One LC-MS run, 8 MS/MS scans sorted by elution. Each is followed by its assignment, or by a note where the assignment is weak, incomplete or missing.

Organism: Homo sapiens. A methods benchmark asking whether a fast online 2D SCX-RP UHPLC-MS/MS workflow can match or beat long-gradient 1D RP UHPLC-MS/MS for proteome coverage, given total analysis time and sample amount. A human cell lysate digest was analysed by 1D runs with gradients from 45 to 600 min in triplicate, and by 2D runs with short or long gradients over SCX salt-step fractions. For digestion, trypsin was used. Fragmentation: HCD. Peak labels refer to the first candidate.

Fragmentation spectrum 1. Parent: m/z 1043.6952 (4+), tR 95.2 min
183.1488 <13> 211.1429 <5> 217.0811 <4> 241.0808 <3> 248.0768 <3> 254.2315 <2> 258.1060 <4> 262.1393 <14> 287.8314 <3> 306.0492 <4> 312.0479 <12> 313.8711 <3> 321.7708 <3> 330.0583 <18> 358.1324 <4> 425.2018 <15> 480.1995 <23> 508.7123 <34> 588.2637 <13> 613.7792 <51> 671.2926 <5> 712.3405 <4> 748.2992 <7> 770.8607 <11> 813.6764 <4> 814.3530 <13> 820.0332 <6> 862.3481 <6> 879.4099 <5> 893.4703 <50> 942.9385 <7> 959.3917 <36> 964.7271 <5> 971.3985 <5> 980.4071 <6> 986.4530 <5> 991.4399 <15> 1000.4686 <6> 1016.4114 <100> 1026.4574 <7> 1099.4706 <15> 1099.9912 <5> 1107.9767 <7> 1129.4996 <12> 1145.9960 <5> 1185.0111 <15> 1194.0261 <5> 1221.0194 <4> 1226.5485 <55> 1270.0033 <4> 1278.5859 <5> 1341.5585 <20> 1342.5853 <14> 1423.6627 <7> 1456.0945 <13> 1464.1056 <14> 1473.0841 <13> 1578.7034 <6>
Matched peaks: [(183.1488, "internal PL-CO"), (211.1429, "internal PL"), (217.0811, "internal DT"), (241.0808, "b2-NH3"), (258.1060, "b2"), (262.1393, "y2"), (425.2018, "y3"), (480.1995, "y7++"), (508.7123, "y8++"), (588.2637, "y4"), (613.7792, "y10++"), (671.2926, "y11++"), (748.2992, "y5"), (770.8607, "b15++"), (820.0332, "b24+++"), (862.3481, "y6"), (942.9385, "b18++"), (959.3917, "y7"), (991.4399, "b19-NH3++"), (1016.4114, "y8"), (1099.4706, "b21-NH3++"), (1107.9767, "b21++"), (1129.4996, "y9"), (1185.0111, "b23-H2O++"), (1194.0261, "b23++"), (1221.0194, "b24-NH3++"), (1226.5485, "y10"), (1341.5585, "y11"), (1342.5853, "b26-H2O++"), (1423.6627, "b14-H2O")]
Top candidate: QEKPVNGEDKGDSGVDTQNSEGN[+0.9840]ADEEDPLGPNC[+57.0215]YYDK
ID confidence: 35%
Runners-up: QEKPVNGEDKGDSGVDTQNSEGNADEEDPLGPNC[+57.0215]YYDK with an M+1 precursor 25%; QEKPVNGEDKGDSGVDTQN[+0.9840]SEGNADEEDPLGPNC[+57.0215]YYDK 20%; QEKPVN[+0.9840]GEDKGDSGVDTQNSEGNADEEDPLGPNC[+57.0215]YYDK 5%; another sequence or form 15%

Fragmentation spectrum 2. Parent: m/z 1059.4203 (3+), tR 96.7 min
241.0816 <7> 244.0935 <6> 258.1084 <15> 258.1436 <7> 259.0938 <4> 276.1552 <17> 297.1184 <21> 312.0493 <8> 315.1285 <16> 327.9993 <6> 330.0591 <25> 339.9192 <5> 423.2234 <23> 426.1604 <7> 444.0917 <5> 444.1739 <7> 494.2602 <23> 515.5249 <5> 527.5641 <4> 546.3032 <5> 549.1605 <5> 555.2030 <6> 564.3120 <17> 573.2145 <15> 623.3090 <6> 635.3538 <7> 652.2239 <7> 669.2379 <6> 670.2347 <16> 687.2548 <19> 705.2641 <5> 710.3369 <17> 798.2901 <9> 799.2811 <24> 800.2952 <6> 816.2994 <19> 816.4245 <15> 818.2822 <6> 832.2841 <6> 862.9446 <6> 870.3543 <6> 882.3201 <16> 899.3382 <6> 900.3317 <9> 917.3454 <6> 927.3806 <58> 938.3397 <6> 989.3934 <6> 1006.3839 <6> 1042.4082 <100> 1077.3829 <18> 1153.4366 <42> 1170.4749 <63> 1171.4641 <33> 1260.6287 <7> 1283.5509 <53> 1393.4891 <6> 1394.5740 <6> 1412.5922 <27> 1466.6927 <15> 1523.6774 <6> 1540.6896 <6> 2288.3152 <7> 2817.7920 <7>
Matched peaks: [(241.0816, "internal EE-H2O"), (244.0935, "internal EN"), (258.1084, "internal QE"), (258.1436, "y2-H2O"), (259.0938, "internal EE"), (276.1552, "y2"), (297.1184, "b3-H2O"), (315.1285, "b3"), (423.2234, "y3"), (426.1604, "b4-H2O"), (444.1739, "b4"), (494.2602, "y4"), (555.2030, "b5-H2O"), (573.2145, "b5"), (623.3090, "y5"), (669.2379, "b6-H2O"), (670.2347, "b6-NH3"), (687.2548, "b6"), (710.3369, "y6"), (798.2901, "b7-H2O"), (799.2811, "b7-NH3"), (816.2994, "b7"), (870.3543, "y7"), (899.3382, "b8-H2O"), (900.3317, "b8-NH3"), (917.3454, "b8"), (927.3806, "y8"), (1042.4082, "y9"), (1077.3829, "b9"), (1153.4366, "y10-NH3"), (1170.4749, "y10"), (1171.4641, "y21-H2O++"), (1283.5509, "y11"), (1394.5740, "y12-H2O"), (1412.5922, "y12")]
Top candidate: EGQEENETC[+57.0215]SGGNENQELQDGC[+57.0215]SEAFEK with an M+1 precursor
ID confidence: 80%
Runners-up: EGQEENETC[+57.0215]SGGN[+0.9840]ENQELQDGC[+57.0215]SEAFEK 10%; another sequence or form 10%

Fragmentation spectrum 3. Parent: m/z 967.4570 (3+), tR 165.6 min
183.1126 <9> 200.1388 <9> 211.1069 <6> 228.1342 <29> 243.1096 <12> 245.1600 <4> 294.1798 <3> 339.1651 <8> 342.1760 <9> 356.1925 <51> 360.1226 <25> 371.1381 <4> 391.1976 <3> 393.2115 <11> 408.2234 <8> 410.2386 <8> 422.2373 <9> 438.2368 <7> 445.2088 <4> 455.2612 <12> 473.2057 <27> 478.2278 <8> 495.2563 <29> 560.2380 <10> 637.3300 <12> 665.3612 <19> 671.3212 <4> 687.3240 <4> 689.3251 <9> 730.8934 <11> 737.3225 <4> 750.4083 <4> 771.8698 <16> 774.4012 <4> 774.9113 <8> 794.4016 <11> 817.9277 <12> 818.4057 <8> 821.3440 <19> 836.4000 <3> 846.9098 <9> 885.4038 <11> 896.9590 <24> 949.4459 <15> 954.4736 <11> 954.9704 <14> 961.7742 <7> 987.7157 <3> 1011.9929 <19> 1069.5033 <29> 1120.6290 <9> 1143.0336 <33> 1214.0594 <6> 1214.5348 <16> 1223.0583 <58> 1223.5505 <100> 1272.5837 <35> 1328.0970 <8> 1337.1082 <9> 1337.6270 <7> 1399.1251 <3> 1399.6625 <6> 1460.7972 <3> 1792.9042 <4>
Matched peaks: [(200.1388, "a2"), (211.1069, "b2-NH3"), (228.1342, "b2"), (243.1096, "internal NQ"), (339.1651, "b3-NH3"), (342.1760, "internal NQV"), (356.1925, "b3"), (422.2373, "y3"), (438.2368, "b4-NH3"), (455.2612, "b4"), (637.3300, "y5"), (730.8934, "y12++"), (750.4083, "y6"), (774.4012, "y13++"), (817.9277, "y14++"), (896.9590, "y16++"), (954.4736, "y17++"), (954.9704, "y17++ isotope"), (1011.9929, "y18++"), (1069.5033, "y19++"), (1120.6290, "y9"), (1143.0336, "y20++"), (1214.0594, "y21-H2O++"), (1214.5348, "y21-NH3++"), (1223.0583, "y21++"), (1223.5505, "y21++ isotope"), (1272.5837, "y22++"), (1328.0970, "y23-NH3++"), (1460.7972, "y12"), (1792.9042, "y16")]
Top candidate: LNQVC[+57.0215]FDDDGTSSPQDRLTLSQFQK with an M+1 precursor
ID confidence: 90%
Calculated monoisotopic mass: 2898.3454 Da

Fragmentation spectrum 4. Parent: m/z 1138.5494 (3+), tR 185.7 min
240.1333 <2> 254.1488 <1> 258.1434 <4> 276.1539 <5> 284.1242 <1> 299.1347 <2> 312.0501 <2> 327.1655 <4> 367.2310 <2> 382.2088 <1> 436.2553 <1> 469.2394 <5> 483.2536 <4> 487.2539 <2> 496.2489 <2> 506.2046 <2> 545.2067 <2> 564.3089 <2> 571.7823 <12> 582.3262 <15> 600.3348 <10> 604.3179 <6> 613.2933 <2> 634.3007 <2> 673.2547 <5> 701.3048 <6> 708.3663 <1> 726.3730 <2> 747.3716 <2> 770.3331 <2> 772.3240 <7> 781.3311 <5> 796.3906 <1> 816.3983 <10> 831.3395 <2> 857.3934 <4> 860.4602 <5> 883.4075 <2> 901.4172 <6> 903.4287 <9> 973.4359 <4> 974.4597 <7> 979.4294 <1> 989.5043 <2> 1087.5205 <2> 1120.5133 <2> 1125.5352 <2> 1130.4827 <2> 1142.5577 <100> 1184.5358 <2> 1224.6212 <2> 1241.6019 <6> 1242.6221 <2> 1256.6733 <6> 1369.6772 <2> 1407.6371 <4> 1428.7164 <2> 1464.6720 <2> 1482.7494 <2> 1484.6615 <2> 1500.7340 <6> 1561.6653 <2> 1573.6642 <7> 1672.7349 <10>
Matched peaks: [(240.1333, "internal PAA"), (254.1488, "b3-H2O"), (284.1242, "internal PAD"), (327.1655, "internal PAAS"), (382.2088, "b4-H2O"), (483.2536, "b5-H2O"), (571.7823, "y11++"), (582.3262, "b6-H2O"), (600.3348, "b6"), (604.3179, "y5"), (816.3983, "y7"), (903.4287, "y8"), (974.4597, "y9"), (1125.5352, "y11-NH3"), (1142.5577, "y11"), (1184.5358, "b13-NH3"), (1369.6772, "y14"), (1407.6371, "y29++"), (1482.7494, "b16-H2O"), (1500.7340, "b16")]
Top candidate: ALSQTVPSSGTN[+0.9840]GVSLPADC[+57.0215]TGAVPAASPDTAAWR
ID confidence: 60%
Runners-up: another sequence or form 40%

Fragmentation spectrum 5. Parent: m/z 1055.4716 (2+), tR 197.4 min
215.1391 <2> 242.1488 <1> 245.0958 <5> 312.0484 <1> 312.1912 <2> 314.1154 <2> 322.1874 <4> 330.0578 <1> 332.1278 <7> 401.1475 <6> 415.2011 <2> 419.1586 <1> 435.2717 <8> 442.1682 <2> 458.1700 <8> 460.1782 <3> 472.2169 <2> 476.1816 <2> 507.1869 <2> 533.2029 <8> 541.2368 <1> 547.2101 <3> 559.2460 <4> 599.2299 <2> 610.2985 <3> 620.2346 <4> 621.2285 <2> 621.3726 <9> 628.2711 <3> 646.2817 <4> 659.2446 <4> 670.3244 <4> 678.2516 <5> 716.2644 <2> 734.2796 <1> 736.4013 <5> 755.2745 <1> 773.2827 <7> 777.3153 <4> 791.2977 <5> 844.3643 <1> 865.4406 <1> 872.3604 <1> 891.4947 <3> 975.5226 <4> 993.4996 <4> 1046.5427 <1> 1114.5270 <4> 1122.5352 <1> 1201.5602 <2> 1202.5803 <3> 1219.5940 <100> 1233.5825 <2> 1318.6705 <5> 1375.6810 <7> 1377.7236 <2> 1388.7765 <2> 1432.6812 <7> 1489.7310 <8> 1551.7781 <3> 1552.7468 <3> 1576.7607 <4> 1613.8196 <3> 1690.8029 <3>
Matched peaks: [(322.1874, "y2"), (435.2717, "y3"), (599.2299, "internal PEQED"), (610.2985, "y10++"), (621.2285, "b7"), (621.3726, "y5"), (678.2516, "b8"), (736.4013, "y6"), (865.4406, "y7"), (993.4996, "y8"), (1122.5352, "y9"), (1219.5940, "y10"), (1318.6705, "y11"), (1375.6810, "y12"), (1489.7310, "y14"), (1576.7607, "y15"), (1690.8029, "y17")]
Top candidate: [+43.0058]-AMSSGGSGGGVPEQEDSVLFR
ID confidence: 99%
Calculated monoisotopic mass: 2108.9433 Da

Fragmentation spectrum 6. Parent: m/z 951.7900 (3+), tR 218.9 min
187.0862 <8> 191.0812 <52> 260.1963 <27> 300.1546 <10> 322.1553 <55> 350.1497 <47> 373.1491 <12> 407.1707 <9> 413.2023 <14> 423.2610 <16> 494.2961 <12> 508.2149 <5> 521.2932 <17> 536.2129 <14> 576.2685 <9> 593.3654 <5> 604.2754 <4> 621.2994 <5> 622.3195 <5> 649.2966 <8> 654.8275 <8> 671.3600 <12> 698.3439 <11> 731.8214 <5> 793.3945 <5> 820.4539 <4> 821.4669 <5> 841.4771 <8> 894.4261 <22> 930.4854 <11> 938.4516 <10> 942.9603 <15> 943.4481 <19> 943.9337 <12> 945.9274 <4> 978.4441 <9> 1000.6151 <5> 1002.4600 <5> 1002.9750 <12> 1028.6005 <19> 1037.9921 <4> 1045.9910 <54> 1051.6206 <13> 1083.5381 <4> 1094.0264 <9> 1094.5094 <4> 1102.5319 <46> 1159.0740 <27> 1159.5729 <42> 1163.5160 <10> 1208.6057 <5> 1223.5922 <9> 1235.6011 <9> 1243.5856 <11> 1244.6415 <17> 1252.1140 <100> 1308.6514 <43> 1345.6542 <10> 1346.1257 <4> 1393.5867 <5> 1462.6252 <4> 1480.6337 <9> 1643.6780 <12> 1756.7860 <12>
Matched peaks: [(260.1963, "y2"), (300.1546, "internal GEI"), (322.1553, "a2"), (350.1497, "b2"), (373.1491, "internal WGE"), (407.1707, "b3"), (423.2610, "y3"), (494.2961, "y4"), (508.2149, "a4"), (536.2129, "b4"), (593.3654, "y5"), (621.2994, "a5"), (649.2966, "b5"), (938.4516, "y15++"), (1045.9910, "y17++"), (1094.0264, "y18-NH3++"), (1102.5319, "y18++"), (1159.0740, "y19++"), (1159.5729, "y19++ isotope"), (1223.5922, "y20++"), (1243.5856, "y21-NH3++"), (1252.1140, "y21++")]
Top candidate: YWGEIISQQYNFDRDNTEVAYLK with an M+1 precursor
ID confidence: 90%
Calculated monoisotopic mass: 2851.3453 Da

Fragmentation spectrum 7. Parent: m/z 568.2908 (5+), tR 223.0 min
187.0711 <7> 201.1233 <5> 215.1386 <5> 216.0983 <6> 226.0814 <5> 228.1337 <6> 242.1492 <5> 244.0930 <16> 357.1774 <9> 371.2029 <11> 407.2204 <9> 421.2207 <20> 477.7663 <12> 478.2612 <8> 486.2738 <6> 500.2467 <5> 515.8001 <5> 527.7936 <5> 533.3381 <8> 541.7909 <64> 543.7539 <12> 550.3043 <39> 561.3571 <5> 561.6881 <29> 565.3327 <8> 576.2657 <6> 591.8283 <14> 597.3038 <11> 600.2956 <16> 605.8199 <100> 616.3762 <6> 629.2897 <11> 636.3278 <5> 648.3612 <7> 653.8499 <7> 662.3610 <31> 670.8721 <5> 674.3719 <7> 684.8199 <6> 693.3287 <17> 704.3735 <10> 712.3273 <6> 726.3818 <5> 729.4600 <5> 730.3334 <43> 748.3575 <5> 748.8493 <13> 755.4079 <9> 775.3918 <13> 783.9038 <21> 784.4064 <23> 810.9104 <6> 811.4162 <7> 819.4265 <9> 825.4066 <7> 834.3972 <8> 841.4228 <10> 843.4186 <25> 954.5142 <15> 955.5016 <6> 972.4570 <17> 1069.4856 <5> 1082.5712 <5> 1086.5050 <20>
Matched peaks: [(187.0711, "internal DA"), (215.1386, "internal LT"), (216.0983, "internal QD-CO"), (228.1337, "internal LN"), (242.1492, "internal LQ"), (244.0930, "internal QD"), (357.1774, "internal LQD"), (371.2029, "y3"), (421.2207, "b7++"), (477.7663, "b8++"), (500.2467, "y4"), (541.7909, "b9++"), (543.7539, "y9++"), (597.3038, "b10-NH3++"), (600.2956, "y10++"), (605.8199, "b10++"), (629.2897, "y5"), (653.8499, "b11-NH3++"), (662.3610, "b11++"), (684.8199, "y12-NH3++"), (693.3287, "y12++"), (704.3735, "b6"), (712.3273, "y6-H2O"), (726.3818, "b12++"), (730.3334, "y6"), (748.3575, "y13-H2O++"), (748.8493, "y13-NH3++"), (775.3918, "b13-NH3++"), (783.9038, "b13++"), (784.4064, "b13++ isotope"), (810.9104, "b14-NH3++"), (811.4162, "b14-NH3++ isotope"), (819.4265, "b14++"), (825.4066, "y7-H2O"), (841.4228, "b7"), (843.4186, "y7"), (954.5142, "b8"), (972.4570, "y8"), (1069.4856, "y9-NH3"), (1082.5712, "b9"), (1086.5050, "y9")]
Top candidate: LREFASHLQQLQDALNELTEEHSK with an M+1 precursor
ID confidence: 90%
Calculated monoisotopic mass: 2835.4151 Da

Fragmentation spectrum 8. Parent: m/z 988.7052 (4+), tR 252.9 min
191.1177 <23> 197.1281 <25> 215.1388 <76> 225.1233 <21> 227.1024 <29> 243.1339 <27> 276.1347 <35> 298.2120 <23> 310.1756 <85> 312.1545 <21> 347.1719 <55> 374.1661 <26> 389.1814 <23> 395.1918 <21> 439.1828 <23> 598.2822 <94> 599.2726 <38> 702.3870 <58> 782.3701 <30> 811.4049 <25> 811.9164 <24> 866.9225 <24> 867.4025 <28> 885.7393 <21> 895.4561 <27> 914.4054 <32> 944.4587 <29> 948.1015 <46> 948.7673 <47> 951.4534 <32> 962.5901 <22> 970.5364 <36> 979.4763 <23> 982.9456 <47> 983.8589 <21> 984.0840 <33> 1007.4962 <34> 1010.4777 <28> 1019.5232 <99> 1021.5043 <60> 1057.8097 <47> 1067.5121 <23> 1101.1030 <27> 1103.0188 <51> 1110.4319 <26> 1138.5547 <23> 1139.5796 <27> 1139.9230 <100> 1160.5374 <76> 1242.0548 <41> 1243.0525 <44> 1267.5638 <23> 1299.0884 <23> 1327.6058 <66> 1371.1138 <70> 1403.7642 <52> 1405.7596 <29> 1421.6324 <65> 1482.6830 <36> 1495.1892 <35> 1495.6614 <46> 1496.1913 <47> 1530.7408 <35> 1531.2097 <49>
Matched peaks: [(215.1388, "a2"), (225.1233, "b2-H2O"), (243.1339, "b2"), (276.1347, "internal FQ"), (310.1756, "y2"), (312.1545, "b3-H2O"), (347.1719, "internal AFQ"), (374.1661, "internal STNA"), (598.2822, "b6-H2O"), (599.2726, "b6-NH3"), (782.3701, "y6"), (866.9225, "y14++"), (895.4561, "y7"), (914.4054, "y23+++"), (944.4587, "b9-H2O"), (948.1015, "y24+++"), (1010.4777, "y8"), (1067.5121, "y17++"), (1103.0188, "y18++"), (1138.5547, "y9"), (1160.5374, "y19++"), (1242.0548, "y20++"), (1299.0884, "y21++"), (1327.6058, "y22++"), (1371.1138, "y23++"), (1421.6324, "y24++"), (1482.6830, "y12"), (1495.1892, "y25++")]
Top candidate: ELSTNAFQAFTSGNYDAC[+57.0215]LQHLAC[+57.0215]LQDINKDDYK with an M+1 precursor
ID confidence: 85%
Runners-up: another sequence or form 15%
Calculated monoisotopic mass: 3949.7887 Da